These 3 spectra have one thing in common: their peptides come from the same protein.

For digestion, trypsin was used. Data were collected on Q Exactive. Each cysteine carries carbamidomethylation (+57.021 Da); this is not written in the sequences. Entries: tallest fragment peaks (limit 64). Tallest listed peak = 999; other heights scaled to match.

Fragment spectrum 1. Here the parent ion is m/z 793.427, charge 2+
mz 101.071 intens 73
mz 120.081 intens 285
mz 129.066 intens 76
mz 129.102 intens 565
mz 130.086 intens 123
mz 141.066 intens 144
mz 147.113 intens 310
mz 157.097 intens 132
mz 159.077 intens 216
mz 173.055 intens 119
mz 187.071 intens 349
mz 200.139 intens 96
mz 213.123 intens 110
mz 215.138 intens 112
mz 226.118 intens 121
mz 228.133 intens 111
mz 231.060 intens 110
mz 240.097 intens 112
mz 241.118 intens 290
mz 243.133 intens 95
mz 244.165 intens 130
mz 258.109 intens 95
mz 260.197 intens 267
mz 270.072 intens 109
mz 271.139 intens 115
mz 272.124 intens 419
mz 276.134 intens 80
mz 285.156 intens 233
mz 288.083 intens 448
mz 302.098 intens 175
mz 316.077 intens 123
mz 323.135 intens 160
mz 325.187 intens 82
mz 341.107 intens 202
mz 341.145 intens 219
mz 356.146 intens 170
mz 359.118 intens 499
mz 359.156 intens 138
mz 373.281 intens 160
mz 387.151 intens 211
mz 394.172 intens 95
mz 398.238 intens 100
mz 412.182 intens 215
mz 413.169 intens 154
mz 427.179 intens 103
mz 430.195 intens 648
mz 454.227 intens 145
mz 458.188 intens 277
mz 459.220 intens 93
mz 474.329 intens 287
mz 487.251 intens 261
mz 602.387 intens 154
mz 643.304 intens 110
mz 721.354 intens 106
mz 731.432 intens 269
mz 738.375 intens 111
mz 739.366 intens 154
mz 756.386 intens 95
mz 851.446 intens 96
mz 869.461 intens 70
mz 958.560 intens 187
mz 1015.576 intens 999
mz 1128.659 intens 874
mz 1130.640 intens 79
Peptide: ADDGVLGNIEQTLLK (confidence 99%)
Peaks accounted for: 101.071: Imm-Q, 129.102: y1-H2O, 130.086: y1-NH3, 147.113: y1, 157.097: internal-GV, 159.077: a2, 173.055: internal-DG, 187.071: b2, 200.139: internal-NI-CO, 215.138: internal-TL, 228.133: internal-NI, 231.060: internal-DD, 240.097: internal-EQ-H2O, 243.133: internal-IE, 258.109: internal-EQ, 260.197: y2, 272.124: internal-DGV, 285.156: internal-LGN, 288.083: internal-DDG, 302.098: b3, 341.107: b4-H2O, 341.145: internal-EQT-H2O, 359.118: b4, 359.156: internal-EQT, 373.281: y3, 387.151: internal-DDGV, 398.238: internal-LGNI, 430.195: a5, 458.188: b5, 474.329: y4, 602.387: y5, 731.432: y6, 958.560: y8, 1015.576: y9, 1128.659: y10

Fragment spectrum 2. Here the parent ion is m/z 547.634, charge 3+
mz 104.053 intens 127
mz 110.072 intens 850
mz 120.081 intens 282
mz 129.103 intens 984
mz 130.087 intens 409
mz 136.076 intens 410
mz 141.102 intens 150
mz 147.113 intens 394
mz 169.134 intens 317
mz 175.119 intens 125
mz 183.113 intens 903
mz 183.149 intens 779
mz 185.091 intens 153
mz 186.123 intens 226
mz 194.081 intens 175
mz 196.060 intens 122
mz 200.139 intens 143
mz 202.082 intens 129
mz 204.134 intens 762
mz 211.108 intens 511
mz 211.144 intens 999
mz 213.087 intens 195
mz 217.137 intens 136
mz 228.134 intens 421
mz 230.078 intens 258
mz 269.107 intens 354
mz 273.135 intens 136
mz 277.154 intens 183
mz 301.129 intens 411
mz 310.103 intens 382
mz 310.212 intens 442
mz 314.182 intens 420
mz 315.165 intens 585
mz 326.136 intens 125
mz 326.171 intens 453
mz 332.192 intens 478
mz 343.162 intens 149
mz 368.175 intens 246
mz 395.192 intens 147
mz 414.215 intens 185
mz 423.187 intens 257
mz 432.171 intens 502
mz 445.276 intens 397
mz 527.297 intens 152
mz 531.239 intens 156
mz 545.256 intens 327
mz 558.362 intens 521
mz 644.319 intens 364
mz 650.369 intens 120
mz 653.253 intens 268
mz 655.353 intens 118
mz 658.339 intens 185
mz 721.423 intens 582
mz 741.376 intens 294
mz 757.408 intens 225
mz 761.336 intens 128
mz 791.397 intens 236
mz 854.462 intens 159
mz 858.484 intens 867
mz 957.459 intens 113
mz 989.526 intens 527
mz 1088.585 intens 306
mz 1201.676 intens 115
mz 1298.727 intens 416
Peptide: LNDPLVMHYLIQGK (confidence 99%)
Peaks accounted for: 104.053: Imm-M, 110.072: Imm-H, 129.103: y1-H2O, 130.087: y1-NH3, 136.076: Imm-Y, 147.113: y1, 183.149: internal-PL-CO, 185.091: internal-DP-CO, 186.123: y2-H2O, 200.139: a2, 202.082: internal-ND-CO, 204.134: y2, 211.108: b2-NH3, 211.144: internal-PL, 213.087: internal-DP, 228.134: b2, 230.078: internal-ND, 269.107: internal-MH, 273.135: internal-HY-CO, 277.154: internal-YL, 301.129: internal-HY, 310.212: internal-PLV, 314.182: y3-H2O, 315.165: a3, 326.136: b3-NH3, 326.171: internal-DPL, 332.192: y3, 343.162: b3, 368.175: internal-VMH, 414.215: internal-HYL, 423.187: b4-NH3, 432.171: internal-MHY, 445.276: y4, 527.297: internal-HYLI, 531.239: internal-VMHY, 545.256: internal-MHYL, 558.362: y5, 655.353: b11 2+, 721.423: y6, 741.376: internal-PLVMHY, 858.484: y7, 989.526: y8, 1088.585: y9, 1201.676: y10, 1298.727: y11

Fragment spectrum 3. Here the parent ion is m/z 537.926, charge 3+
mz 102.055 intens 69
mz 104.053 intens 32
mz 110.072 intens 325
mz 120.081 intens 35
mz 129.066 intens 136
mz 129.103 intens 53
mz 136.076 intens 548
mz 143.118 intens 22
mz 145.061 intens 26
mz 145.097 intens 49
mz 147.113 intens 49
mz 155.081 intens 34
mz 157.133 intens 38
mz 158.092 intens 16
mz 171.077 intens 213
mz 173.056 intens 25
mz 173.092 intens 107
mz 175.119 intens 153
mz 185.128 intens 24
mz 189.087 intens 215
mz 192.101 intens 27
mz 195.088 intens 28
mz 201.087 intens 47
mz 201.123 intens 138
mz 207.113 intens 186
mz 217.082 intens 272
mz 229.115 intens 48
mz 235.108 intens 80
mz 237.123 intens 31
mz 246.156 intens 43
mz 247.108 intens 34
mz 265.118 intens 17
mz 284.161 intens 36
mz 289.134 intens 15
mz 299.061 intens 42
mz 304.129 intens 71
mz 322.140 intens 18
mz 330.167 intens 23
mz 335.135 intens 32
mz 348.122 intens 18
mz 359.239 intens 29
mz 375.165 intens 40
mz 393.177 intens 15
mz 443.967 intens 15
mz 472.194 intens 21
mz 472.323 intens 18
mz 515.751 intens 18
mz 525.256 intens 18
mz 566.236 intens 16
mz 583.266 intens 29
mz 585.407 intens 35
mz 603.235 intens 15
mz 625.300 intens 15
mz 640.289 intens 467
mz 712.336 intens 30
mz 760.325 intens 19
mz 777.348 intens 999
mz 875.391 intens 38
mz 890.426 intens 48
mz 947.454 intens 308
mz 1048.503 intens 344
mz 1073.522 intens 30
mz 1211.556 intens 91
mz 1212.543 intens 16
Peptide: TDIAYTGIHGNYMR (confidence 99%)
Peaks accounted for: 104.053: Imm-M, 110.072: Imm-H, 136.076: Imm-Y, 157.133: internal-IA-CO, 158.092: y1-NH3, 175.119: y1, 185.128: internal-IA, 189.087: a2, 195.088: internal-HG, 207.113: internal-AY-CO, 217.082: b2, 235.108: internal-AY, 237.123: internal-YT-CO, 247.108: internal-YT-H2O, 265.118: internal-YT, 289.134: y2-NH3, 304.129: internal-YTG-H2O, 322.140: internal-YTG, 330.167: b3, 335.135: internal-GNY, 393.177: internal-AYTG, 472.194: internal-HGNY, 515.751: y9-H2O 2+, 566.236: y4-NH3, 583.266: y4, 640.289: y5, 760.325: y6-NH3, 777.348: y6, 890.426: y7, 947.454: y8, 1048.503: y9, 1211.556: y10

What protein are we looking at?
Uncharacterized protein (FUT82_15435, A0A0B7GUU1, Treponema phagedenis).

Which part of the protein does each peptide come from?
ADDGVLGNIEQTLLK (99-113), LNDPLVMHYLIQGK (155-168), TDIAYTGIHGNYMR (514-527).

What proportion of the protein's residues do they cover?
43 of 964 residues; coverage 4%.